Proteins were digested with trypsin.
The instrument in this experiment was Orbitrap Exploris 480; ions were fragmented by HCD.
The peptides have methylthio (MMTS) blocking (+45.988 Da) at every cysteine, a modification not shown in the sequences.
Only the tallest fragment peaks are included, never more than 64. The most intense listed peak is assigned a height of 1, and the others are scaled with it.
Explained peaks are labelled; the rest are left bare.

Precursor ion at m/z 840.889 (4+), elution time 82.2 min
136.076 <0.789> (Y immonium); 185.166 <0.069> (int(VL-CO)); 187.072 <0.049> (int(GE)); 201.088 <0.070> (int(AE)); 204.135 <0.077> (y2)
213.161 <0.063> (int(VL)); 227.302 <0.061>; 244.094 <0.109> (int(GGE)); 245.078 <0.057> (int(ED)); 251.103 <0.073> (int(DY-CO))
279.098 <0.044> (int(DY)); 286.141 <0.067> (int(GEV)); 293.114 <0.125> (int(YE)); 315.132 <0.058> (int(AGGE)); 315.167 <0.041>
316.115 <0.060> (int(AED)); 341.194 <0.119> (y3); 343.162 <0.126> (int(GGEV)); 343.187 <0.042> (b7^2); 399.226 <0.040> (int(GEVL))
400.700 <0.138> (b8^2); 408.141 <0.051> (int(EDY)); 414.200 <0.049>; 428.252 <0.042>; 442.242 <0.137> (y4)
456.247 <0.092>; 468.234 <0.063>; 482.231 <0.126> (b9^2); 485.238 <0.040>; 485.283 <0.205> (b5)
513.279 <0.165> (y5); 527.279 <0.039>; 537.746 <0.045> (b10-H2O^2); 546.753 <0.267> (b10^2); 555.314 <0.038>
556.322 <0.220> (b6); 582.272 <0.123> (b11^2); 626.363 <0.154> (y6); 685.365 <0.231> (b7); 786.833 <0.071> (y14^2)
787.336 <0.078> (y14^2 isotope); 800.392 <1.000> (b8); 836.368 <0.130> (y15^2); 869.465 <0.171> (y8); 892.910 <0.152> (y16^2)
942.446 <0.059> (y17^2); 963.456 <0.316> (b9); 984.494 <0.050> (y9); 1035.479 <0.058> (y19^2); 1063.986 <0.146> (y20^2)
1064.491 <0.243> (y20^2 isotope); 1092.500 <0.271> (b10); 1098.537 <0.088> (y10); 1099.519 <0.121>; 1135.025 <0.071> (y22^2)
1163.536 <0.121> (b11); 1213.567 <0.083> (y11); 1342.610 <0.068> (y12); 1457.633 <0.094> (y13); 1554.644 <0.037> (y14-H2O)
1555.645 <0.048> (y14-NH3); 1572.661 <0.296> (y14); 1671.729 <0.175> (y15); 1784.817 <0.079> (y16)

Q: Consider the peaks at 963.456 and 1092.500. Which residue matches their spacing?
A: The two peaks differ by 129.044; this matches glutamate (E), residue mass 129.043.

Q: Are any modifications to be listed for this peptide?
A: The answer is no.

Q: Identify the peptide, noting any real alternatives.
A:
1) RAASVAEDYEAAGGEVLVDDEDNDGWLATHGK - 0.99

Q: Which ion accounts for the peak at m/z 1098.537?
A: At m/z 1098.537: y10, corresponding to the last 10 residues (NDGWLATHGK), charge 1+.

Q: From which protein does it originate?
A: Autophagy-related protein 3 (ATG3, Q0WWQ1), residues 83 to 114 (other genes whose proteins hold it: 1).

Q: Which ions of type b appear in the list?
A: b5, b6, b7, b8, b9, b10 and b11.